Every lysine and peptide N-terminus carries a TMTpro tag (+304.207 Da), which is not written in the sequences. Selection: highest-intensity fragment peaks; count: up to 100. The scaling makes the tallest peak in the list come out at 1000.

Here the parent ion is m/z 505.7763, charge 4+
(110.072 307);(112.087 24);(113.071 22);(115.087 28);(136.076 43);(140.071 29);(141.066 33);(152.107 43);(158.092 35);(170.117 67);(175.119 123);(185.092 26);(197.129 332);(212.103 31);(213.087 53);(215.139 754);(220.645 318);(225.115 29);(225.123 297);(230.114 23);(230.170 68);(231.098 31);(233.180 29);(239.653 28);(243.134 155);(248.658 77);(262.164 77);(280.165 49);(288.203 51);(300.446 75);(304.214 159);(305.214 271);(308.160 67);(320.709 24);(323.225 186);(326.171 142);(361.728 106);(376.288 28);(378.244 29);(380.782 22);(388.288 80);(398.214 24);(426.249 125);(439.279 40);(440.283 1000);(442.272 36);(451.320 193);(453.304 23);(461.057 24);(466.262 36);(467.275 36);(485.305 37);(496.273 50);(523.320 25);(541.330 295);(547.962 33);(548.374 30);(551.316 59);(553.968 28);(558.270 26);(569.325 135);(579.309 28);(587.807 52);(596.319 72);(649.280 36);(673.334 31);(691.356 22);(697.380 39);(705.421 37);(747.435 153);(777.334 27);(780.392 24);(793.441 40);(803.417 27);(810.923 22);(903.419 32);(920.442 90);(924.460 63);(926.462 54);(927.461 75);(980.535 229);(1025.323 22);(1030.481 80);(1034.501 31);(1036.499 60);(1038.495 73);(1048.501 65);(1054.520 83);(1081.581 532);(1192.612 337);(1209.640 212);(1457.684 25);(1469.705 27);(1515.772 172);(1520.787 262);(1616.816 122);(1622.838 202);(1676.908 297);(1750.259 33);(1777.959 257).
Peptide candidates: {"ELTYQTEEDRK": "firm, 99%"}
Elemental formula: C75[13C]14H144N18[15N]4O30; Precursor error: -0.4 ppm; Intensity explained: 22%; Bonds covered: 7 of 10; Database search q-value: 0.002; Residues whose order the peaks leave open: E1-Y4
Peak assignments: [(1081.581, "y6"), (1192.612, "y7-NH3"), (305.214, "tag ion"), (980.535, "y5"), (1209.640, "y7"), (451.320, "y1"), (304.214, "y2 2+"), (426.249, "y4 2+"), (361.728, "y3 2+"), (596.319, "y7-H2O 2+"), (136.076, "immonium Y"), (793.441, "b4-H2O"), (705.421, "y3-NH3"), (112.087, "immonium R-NH3")]

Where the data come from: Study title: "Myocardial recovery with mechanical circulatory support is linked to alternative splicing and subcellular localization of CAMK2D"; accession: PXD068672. In terms of species, the sample is from Homo sapiens. The sample: material: left ventricular myocardium. Cleavage enzyme: trypsin. The peptides were measured on Q Exactive HF-X. Note that fragments of known charge are reported as if singly charged.